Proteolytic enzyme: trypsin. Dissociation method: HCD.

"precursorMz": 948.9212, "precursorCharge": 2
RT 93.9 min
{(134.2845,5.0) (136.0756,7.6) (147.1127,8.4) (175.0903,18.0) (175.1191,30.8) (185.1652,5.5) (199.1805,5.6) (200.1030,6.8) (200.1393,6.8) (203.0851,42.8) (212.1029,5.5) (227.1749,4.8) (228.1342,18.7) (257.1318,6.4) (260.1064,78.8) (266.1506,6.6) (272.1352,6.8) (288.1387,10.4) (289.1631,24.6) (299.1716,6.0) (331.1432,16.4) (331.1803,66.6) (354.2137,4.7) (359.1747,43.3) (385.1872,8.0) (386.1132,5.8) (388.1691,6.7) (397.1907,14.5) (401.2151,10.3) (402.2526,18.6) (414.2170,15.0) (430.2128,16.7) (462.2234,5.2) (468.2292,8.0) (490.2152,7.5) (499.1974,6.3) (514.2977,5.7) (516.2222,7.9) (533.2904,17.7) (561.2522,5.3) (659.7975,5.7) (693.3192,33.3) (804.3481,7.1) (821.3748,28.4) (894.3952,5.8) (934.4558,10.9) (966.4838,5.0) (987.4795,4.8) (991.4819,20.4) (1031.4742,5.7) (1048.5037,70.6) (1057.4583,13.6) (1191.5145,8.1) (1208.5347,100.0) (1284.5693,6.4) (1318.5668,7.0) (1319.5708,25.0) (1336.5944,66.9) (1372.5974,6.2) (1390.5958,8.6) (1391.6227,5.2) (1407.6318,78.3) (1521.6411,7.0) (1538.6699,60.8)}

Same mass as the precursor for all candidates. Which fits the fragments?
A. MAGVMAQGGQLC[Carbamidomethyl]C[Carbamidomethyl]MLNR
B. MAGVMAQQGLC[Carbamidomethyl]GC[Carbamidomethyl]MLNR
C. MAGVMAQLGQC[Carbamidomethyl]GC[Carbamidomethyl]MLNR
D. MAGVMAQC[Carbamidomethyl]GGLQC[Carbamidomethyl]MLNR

D, that is, MAGVMAQC[Carbamidomethyl]GGLQC[Carbamidomethyl]MLNR. The b and y ion matches total 14 for A, 15 for B, 15 for C and 17 for D.

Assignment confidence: 99%
Peak annotations: 175.0903 a2+ | 175.1191 y1+ | 200.1030 internal AQ | 200.1393 internal LN-CO | 203.0851 b2+ | 228.1342 internal LN | 260.1064 b3+ | 272.1352 y2-NH3+ | 288.1387 internal GVM | 289.1631 y2+ | 299.1716 internal GLQ | 331.1432 internal MAQ | 331.1803 a4+ | 359.1747 b4+ | 430.2128 internal VMAQ | 462.2234 a5+ | 490.2152 b5+ | 533.2904 y4+ | 561.2522 b6+ | 693.3192 y5+ | 804.3481 y6-NH3+ | 821.3748 y6+ | 934.4558 y7+ | 991.4819 y8+ | 1031.4742 y9-NH3+ | 1048.5037 y9+ | 1191.5145 y10-NH3+ | 1208.5347 y10+ | 1319.5708 y11-NH3+ | 1336.5944 y11+ | 1390.5958 y12-NH3+ | 1407.6318 y12+ | 1521.6411 y13-NH3+ | 1538.6699 y13+